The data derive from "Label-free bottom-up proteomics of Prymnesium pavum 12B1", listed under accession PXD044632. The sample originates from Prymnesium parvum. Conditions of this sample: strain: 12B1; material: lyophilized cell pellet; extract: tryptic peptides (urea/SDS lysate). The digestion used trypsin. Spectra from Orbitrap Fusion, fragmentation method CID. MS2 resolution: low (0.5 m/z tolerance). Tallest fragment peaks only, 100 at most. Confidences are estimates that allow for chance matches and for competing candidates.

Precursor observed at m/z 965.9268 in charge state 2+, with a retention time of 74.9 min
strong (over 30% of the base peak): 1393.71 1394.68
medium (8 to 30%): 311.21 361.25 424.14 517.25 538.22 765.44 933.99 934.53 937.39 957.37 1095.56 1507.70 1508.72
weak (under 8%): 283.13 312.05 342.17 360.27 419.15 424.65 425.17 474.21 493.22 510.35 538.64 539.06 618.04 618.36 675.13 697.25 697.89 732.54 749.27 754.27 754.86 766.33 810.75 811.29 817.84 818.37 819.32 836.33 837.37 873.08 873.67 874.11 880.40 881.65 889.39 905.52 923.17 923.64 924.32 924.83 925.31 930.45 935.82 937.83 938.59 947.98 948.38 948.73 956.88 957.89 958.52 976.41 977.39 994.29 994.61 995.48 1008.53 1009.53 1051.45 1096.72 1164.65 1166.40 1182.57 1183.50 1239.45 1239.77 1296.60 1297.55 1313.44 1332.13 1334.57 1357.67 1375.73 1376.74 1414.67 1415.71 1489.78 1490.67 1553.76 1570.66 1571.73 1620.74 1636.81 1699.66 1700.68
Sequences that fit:
- M(+15.99)YLNPGGSSAGDFTGVEGR	high, 99%
Intensity explained: 69%; Cleavages seen: 13 of 18; Protein's organism: Prymnesium parvum; Precursor neutral mass: 1929.839 Da
Interpreted peaks: {"y3": 361.25, "y5": 517.25, "y7": 765.44, "y8": 880.40, "y9": 937.39, "y10": 1008.53, "y11": 1095.56, "y12": 1182.57, "y15": 1393.71, "y16": 1507.70, "y17": 1620.74, "b2": 311.21, "b3": 424.14, "b4": 538.22, "b7": 749.27, "b8": 836.33, "b11": 1051.45, "b12": 1166.40, "b13": 1313.44, "b14": 1414.67, "b16": 1570.66, "b17": 1699.66, "y15-H2O": 1375.73, "y16-H2O": 1489.78, "y16-NH3": 1490.67, "b8-H2O": 818.37, "b8-NH3": 819.32, "b9-H2O": 905.52, "b10-H2O": 976.41, "b10-NH3": 977.39, "b16-NH3": 1553.76, "a2": 283.13, "y7 13C": 766.33, "b8 13C": 837.37, "y11 13C": 1096.72, "y12 13C": 1183.50, "y15 13C": 1394.68, "b14 13C": 1415.71, "y16 13C": 1508.72, "b16 13C": 1571.73, "b17 13C": 1700.68}